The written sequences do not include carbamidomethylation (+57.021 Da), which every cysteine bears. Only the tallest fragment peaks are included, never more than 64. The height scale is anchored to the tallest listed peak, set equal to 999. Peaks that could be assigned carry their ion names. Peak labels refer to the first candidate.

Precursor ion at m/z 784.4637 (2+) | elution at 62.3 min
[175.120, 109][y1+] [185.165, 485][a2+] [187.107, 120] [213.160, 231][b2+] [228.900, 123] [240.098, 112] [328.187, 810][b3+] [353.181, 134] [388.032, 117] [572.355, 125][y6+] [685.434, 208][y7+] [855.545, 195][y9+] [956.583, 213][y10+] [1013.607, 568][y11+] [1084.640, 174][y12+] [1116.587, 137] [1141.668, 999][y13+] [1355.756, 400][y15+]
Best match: VLDVGAGTGLLAIAAAR
Estimated probability: 99%
Modified residues: none; Monoisotopic mass: 1566.9093 Da; Bonds covered: 10 of 16; Protein's organism: Caulobacter vibrioides; Measured neutral mass: 1566.913 Da; Order not shown by the fragments: V1-L2, G9-L10, A12-A16

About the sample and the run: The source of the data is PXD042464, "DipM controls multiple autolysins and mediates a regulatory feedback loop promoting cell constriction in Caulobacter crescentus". Organism: Caulobacter vibrioides. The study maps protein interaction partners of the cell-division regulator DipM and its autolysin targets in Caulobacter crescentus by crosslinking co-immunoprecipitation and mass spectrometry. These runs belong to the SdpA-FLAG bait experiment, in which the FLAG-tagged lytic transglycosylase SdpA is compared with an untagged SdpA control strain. Experimental condition: strain: NA1000 derivative; material: cells; extract: anti-FLAG co-immunoprecipitation after formaldehyde crosslinking. Cleavage enzyme: trypsin. Tandem mass spectra were obtained on Q Exactive Plus by means of HCD fragmentation.